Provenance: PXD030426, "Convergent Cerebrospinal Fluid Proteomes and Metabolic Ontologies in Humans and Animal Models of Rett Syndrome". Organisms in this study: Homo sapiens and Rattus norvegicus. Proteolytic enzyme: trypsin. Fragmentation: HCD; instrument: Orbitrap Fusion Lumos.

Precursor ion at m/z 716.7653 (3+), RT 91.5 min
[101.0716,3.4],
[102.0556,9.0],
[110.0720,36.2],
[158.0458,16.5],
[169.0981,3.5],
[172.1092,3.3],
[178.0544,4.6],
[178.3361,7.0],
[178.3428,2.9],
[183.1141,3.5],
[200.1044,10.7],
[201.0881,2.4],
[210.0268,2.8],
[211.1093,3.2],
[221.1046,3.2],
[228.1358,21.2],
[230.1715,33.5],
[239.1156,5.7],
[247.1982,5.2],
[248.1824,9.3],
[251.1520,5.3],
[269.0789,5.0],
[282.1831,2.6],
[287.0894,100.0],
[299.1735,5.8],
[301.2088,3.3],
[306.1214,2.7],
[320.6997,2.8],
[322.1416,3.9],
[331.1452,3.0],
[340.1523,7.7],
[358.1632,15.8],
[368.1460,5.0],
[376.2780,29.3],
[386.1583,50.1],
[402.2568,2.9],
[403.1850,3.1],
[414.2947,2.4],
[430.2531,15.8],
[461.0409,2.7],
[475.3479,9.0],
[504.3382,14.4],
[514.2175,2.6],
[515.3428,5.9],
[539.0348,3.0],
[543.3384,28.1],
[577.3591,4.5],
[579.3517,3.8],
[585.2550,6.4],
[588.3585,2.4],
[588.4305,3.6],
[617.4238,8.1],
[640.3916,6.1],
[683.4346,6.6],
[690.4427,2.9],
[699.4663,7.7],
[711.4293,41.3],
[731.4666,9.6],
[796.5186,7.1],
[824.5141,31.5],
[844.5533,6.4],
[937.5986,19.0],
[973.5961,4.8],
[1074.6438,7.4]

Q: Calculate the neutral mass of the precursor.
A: The neutral mass is 2147.274 Da, from (m/z − 1.00728) × 3.

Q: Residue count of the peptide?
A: Length: 15 residues.

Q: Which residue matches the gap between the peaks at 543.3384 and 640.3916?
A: The observed gap, 97.0532, agrees with the residue mass of proline (P), 97.0528.

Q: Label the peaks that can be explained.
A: 101.0716: immonium Q, 102.0556: immonium E, 110.0720: immonium H, 230.1715: whole tag, 282.1831: LPA internal, 301.2088: b1, 376.2780: y1, 402.2568: a2, 430.2531: b2, 504.3382: y2, 515.3428: a3, 543.3384: b3, 579.3517: b9-H2O 2+, 588.3585: b9 2+, 617.4238: y3, 640.3916: b4, 683.4346: a5, 711.4293: b5, 731.4666: y4, 796.5186: a6, 824.5141: b6, 844.5533: y5, 937.5986: b7, 973.5961: y6

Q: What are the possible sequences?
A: [TMT6plex]-AELPAILHTELNLQK[TMT6plex]
Confidence in the match: 0.99
Close rivals: none

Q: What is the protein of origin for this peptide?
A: Angiotensinogen (AGT, P01019, Homo sapiens), residues 390 to 404.

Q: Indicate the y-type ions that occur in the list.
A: y1, y2, y3, y4, y5 and y6.